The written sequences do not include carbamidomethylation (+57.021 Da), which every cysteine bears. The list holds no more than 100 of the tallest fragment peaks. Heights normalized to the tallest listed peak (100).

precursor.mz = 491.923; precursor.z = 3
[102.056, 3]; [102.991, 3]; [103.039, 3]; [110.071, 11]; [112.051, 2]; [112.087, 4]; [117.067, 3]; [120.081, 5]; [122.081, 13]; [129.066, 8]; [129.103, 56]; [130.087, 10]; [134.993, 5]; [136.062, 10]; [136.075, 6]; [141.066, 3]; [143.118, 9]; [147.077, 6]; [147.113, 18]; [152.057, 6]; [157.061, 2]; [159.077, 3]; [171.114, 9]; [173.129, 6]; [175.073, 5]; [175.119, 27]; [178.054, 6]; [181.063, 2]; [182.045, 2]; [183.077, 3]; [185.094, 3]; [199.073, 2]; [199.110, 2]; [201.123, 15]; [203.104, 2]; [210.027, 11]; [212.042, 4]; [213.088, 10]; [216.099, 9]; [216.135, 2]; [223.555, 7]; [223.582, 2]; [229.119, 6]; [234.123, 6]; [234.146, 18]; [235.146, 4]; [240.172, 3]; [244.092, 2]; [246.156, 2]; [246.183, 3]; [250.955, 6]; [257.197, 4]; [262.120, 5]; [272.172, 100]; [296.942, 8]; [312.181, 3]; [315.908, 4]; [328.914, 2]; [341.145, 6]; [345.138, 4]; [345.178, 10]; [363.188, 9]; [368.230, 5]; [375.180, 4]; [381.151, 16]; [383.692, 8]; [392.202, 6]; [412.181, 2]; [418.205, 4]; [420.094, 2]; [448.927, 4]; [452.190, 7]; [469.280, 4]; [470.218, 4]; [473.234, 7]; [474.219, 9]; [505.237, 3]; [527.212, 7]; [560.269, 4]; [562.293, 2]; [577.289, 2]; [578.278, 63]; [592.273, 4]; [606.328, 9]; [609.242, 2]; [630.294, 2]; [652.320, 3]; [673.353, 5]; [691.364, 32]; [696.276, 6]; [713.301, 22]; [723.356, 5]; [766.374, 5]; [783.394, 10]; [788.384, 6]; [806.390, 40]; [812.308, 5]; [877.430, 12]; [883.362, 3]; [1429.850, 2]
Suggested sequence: KKPDQADLSQESK
Estimated probability: 99%
PTMs: none
Monoisotopic mass: 1472.7471 Da
Explained intensity: 48%
Backbone bonds with an ion: 9 of 12
Source protein: Serine/threonine-protein kinase RCK2 (RCK2, P38623)
Species: Saccharomyces cerevisiae
Neutral mass: 1472.747 Da
Order not fixed by the main ion series: P3-D4, S9-Q10
Assigned peaks: 102.056 (Imm-E), 129.103 (b2++), 130.087 (y1-NH3+), 147.113 (y1+), 173.129 (LS-CO internal), 185.094 (PD-CO internal), 201.123 (LS internal), 213.088 (PD internal), 216.099 (SQ internal), 216.135 (y2-H2O+), 229.119 (DL internal), 234.146 (y2+), 235.146 (b4++), 240.172 (b2-NH3+), 244.092 (DQ internal), 257.197 (b2+), 341.145 (PDQ internal), 345.178 (y3-H2O+), 363.188 (y3+), 383.692 (b7-NH3++), 392.202 (b7++), 412.181 (PDQA internal), 469.280 (b4+), 473.234 (y4-H2O+), 474.219 (y4-NH3+), 527.212 (PDQAD internal), 560.269 (y5-H2O+), 578.278 (y5+), 673.353 (y6-H2O+), 691.364 (y6+), 766.374 (b7-NH3+), 783.394 (b7+), 788.384 (y7-H2O+), 806.390 (y7+), 877.430 (y8+)

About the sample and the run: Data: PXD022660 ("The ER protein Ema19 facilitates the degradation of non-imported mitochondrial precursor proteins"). The study covers Chlamydomonas reinhardtii and Saccharomyces cerevisiae. Digestion: trypsin. Mass spectrometer: Q Exactive HF. Processing: isotope clusters collapsed and converted to charge 1; other peaks left as measured.